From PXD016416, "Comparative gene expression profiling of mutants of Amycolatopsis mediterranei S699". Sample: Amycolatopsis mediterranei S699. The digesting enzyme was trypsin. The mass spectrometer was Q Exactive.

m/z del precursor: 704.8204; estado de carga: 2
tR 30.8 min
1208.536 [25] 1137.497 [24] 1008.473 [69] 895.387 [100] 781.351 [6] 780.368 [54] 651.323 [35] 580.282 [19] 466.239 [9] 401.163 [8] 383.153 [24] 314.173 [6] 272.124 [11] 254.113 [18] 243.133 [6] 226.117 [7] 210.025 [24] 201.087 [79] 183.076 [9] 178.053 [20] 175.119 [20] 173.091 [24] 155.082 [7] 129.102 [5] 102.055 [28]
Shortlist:
- EAAELDEANYQR (0.99)
Mods: none
Theoretical neutral mass: 1407.6266 Da
Matched intensity: 89%
From protein: NB-ARC domain-containing protein (RAM_40585, A0A9R0UD08)
Precursor neutral mass: 1407.626 Da
Fragment matches:
* 102.055 = a1
* 173.091 = a2
* 175.119 = y1
* 183.076 = b2-H2O
* 201.087 = b2
* 243.133 = int EL
* 254.113 = b3-H2O
* 272.124 = b3
* 314.173 = int AEL
* 383.153 = b4-H2O
* 401.163 = b4
* 466.239 = y3
* 580.282 = y4
* 651.323 = y5
* 780.368 = y6
* 895.387 = y7
* 1008.473 = y8
* 1137.497 = y9
* 1208.536 = y10